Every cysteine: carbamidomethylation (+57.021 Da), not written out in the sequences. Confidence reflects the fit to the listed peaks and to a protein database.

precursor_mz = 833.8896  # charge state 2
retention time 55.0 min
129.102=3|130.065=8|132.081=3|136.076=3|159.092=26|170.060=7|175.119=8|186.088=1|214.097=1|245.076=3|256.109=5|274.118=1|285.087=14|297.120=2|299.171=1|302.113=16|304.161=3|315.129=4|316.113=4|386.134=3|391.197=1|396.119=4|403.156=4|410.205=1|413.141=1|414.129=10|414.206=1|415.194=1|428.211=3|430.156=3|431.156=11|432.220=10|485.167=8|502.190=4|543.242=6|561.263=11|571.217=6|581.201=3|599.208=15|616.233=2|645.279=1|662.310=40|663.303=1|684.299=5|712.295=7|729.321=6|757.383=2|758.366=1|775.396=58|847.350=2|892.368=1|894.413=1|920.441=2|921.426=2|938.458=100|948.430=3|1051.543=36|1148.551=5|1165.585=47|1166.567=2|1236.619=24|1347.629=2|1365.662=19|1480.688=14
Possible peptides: {"WDEANLYLTEQER": "high"}
PTMs: none
Molecular formula: C73H107N19O26
Precursor mass error: +0.7 ppm
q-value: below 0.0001
Measured neutral mass: 1665.765 Da
Peak annotations:
- Imm-Y, 136.08
- Imm-W, 159.09
- y1, 175.12
- internal AN, 186.09
- internal DE, 245.08
- a2, 274.12
- internal EAN-H2O, 297.12
- internal ANL, 299.17
- b2, 302.11
- y2, 304.16
- internal EAN, 315.13
- internal DEA, 316.11
- internal NLY, 391.20
- b3-H2O, 413.14
- y3-H2O, 414.21
- y3-NH3, 415.19
- internal EANL, 428.21
- internal DEAN, 430.16
- b3, 431.16
- y3, 432.22
- b4, 502.19
- y4, 561.26
- b5-NH3, 599.21
- b5, 616.23
- y5-NH3, 645.28
- y5, 662.31
- b6-NH3, 712.30
- b6, 729.32
- y6-H2O, 757.38
- y6-NH3, 758.37
- y6, 775.40
- y7-H2O, 920.44
- y7-NH3, 921.43
- y7, 938.46
- y8, 1051.54
- y9-NH3, 1148.55
- y9, 1165.59
- y10, 1236.62
- y11, 1365.66
- y12, 1480.69

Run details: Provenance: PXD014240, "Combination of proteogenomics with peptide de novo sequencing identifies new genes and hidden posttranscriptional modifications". Sample from Sordaria macrospora. Experimental condition: strain: R19027 (wild type); genotype: wild type; genome: PRJNA391581; material: mycelium; time: 7 days; medium: BMM liquid medium; method: trypsin digestion, pH 8. enzyme=trypsin.